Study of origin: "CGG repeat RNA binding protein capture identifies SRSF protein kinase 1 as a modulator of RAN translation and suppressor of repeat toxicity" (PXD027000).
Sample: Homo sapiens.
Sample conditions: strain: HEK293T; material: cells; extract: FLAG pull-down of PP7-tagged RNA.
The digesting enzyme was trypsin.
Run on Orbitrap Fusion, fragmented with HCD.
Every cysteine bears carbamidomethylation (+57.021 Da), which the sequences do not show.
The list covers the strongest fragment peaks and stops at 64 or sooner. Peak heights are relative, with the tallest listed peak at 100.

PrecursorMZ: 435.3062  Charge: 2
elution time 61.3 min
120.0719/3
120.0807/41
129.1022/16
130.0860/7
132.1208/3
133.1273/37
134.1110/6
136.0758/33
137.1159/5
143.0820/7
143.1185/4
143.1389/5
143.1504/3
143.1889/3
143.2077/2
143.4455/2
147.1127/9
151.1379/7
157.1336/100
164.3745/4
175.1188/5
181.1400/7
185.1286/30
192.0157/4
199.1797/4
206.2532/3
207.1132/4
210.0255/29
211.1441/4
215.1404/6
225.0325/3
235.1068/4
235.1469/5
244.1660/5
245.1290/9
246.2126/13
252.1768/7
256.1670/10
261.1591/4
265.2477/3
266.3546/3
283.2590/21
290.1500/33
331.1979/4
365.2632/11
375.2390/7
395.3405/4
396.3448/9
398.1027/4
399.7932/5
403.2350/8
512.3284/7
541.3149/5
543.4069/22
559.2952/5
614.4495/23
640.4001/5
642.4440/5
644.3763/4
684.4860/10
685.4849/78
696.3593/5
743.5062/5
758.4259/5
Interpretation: ALAAFLK(+4)K(+4) (very high)
Theoretical neutral mass: 868.5986 Da
Mass error: -0.9 ppm
Explained intensity: 61%
Protein: Small ribosomal subunit protein eS19 (RPS19, P39019)
Taxon: Homo sapiens
Residues the ladder does not order: none
Annotated peaks: 157.1336 -> a2, 685.4849 -> y6, 120.0807 -> F immonium, 133.1273 -> y1-H2O, 290.1500 -> internal AAF, 185.1286 -> b2, 614.4495 -> y5, 543.4069 -> y4, 283.2590 -> y2, 246.2126 -> internal LK(+4), 256.1670 -> b3, 396.3448 -> y3, 403.2350 -> internal LAAF, 151.1379 -> y1, 143.0820 -> internal AA, 134.1110 -> y1-NH3, 399.7932 -> y7++, 261.1591 -> internal FL, 265.2477 -> y2-H2O